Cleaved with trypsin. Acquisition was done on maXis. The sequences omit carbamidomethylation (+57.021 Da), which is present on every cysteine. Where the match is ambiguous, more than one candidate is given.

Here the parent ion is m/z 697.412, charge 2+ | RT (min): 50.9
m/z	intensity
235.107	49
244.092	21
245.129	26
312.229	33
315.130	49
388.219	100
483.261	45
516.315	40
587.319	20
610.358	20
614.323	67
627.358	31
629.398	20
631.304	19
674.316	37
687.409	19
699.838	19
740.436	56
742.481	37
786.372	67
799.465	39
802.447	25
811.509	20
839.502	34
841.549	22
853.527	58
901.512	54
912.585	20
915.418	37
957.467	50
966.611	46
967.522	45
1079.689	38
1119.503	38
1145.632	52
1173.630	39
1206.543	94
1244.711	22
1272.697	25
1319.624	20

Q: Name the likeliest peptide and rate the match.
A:
1. NEALLLLTHLTR - 0.99

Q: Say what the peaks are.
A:
mz,ion
244.09,b2
315.13,b3
610.36,b11^2
627.36,y5
740.44,y6
853.53,y7
966.61,y8
1079.69,y9

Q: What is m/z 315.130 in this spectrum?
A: The signal at m/z 315.130 corresponds to b3, namely the first 3 residues (NEA), charge 1+.

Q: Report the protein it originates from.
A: Golgin candidate 6 (GC6, B0F9L4), residues 186 to 197 (other genes whose proteins hold it: 2).

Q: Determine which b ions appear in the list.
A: b2, b3 and b11.